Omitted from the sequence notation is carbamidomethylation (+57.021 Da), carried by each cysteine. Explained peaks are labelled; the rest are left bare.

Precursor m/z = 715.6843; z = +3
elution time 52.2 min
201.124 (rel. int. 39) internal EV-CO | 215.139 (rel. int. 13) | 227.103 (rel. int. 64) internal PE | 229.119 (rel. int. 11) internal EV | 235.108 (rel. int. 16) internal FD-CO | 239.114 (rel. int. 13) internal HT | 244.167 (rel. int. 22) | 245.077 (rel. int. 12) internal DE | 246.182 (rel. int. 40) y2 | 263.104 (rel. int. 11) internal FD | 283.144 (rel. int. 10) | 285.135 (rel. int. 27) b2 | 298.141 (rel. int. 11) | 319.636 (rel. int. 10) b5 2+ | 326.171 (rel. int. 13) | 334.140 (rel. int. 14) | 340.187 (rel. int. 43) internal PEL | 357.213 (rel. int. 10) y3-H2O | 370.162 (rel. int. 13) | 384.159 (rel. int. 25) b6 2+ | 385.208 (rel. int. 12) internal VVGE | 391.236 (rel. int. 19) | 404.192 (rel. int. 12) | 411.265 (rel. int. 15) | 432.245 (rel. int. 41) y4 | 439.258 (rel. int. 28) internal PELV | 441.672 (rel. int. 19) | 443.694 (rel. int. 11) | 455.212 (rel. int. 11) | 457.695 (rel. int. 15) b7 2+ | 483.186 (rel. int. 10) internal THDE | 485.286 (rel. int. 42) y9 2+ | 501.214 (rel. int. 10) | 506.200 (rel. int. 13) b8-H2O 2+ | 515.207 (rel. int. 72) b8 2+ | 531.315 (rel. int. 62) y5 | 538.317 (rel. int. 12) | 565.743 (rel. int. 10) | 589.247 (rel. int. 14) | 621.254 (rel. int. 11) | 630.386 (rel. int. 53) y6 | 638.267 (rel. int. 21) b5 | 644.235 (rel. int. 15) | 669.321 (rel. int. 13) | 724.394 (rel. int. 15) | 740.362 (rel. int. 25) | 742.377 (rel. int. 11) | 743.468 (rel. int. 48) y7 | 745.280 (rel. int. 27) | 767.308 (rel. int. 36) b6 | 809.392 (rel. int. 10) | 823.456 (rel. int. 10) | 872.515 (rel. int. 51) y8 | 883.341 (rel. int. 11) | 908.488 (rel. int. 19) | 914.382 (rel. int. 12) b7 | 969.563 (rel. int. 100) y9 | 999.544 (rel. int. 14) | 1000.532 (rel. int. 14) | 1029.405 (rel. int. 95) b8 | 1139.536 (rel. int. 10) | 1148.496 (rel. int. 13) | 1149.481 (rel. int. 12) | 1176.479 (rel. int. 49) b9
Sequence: FHTHDEFDFPELVVGEVK
Estimated probability: 0.99
Not ruled out: none in contention
Intensity explained: 70%; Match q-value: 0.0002; Stretches of unproven order: F1-H2, T3-D5, G15-E16, V17-K18

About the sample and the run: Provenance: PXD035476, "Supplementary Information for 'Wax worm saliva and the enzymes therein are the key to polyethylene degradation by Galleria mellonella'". Species: Galleria mellonella. Sample conditions: material: saliva; time: larva; medium: beeswax. The digestion used trypsin. Mass spectrometer: Q Exactive HF.